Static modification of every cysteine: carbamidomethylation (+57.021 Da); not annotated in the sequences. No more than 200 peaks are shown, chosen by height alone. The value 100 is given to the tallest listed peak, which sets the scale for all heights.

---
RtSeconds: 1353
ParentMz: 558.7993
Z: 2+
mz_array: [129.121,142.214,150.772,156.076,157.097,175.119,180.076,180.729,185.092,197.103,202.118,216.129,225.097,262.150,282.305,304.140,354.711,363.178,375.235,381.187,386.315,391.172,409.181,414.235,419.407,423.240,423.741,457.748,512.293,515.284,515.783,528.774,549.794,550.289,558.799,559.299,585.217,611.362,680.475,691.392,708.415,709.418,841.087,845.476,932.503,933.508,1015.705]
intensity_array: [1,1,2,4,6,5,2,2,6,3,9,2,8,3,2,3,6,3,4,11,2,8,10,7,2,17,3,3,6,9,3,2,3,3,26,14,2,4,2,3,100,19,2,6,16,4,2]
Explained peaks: 175.12 [y1 +R] | 262.15 [y2 +S] | 375.24 [y3 +L] | 512.29 [y4 +H] | 611.36 [y5 +V] | 708.42 [y6 +P] | 354.71 [y6 2+] | 845.48 [y7 +H] | 423.24 [y7 2+] | 932.50 [y8 +S] | 515.28 [y9 2+ +P] | 185.09 [b2 +SP] | 409.18 [b4 +SH] | 691.39 [y6-NH3] | 414.24 [y7-H2O 2+] | 457.75 [y8-H2O 2+] | 391.17 [b4-H2O] | 157.10 [a2] | 381.19 [a4] | 549.79 [prec-H2O 2+] | 550.29 [prec-NH3 2+] | 558.80 [prec 2+] | 197.10 [int. SH-CO] | 225.10 [int. SH] | 423.74 [y7 2+ isotope] | 515.78 [y9 2+ isotope] | 559.30 [prec 2+ isotope] | 709.42 [y6 isotope] | 933.51 [y8 isotope]
Rank 1: SPSHPVHLSR
Est. probability: 0.99
Modified residues: none; Formula: C48H77N17O14; Calculated mass: 1115.5836 Da; Precursor mass error: +0.4 ppm; Intensity explained: 87%; Neutral mass: 1115.584 Da

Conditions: The proteins were cleaved with trypsin. Data were collected on Orbitrap Fusion.